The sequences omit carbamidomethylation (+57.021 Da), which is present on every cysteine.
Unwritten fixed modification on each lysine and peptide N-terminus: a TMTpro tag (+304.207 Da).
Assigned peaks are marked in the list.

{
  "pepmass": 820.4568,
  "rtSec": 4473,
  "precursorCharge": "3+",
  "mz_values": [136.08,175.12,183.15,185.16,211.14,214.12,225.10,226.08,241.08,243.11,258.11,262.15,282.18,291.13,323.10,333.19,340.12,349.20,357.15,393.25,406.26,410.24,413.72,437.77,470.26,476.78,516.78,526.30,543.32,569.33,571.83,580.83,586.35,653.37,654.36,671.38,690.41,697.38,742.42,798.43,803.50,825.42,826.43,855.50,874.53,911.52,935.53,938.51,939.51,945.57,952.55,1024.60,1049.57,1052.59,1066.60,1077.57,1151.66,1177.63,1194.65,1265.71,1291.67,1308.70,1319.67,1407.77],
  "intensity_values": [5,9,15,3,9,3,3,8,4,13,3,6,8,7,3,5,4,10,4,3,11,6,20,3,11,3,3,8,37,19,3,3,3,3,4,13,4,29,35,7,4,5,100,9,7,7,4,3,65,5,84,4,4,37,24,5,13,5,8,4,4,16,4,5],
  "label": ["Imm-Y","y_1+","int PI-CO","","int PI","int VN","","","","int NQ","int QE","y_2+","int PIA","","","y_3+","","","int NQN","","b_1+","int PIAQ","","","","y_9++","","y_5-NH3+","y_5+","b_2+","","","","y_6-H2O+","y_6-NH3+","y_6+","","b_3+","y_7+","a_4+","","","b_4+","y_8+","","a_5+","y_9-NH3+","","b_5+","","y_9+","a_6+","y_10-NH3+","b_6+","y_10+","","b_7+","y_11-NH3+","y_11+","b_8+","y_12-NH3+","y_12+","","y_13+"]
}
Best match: TYQELLVNQNPIAQPLASR
Confidence in the match: high, 99%
Formula: C103[13C]7H180N28[15N]2O33; Theoretical neutral mass: 2458.3505 Da; Share of listed intensity explained: 84%; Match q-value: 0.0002; Protein match: H/ACA ribonucleoprotein complex subunit 2 (NHP2, Q9NX24); Measured neutral mass: 2458.349 Da; Residues the ladder does not order: P15-L16

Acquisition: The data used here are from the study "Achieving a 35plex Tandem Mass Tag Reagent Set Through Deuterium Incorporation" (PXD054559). The sample material stems from Homo sapiens. Sample details: material: cells. Protease: trypsin. Acquired with HCD fragmentation.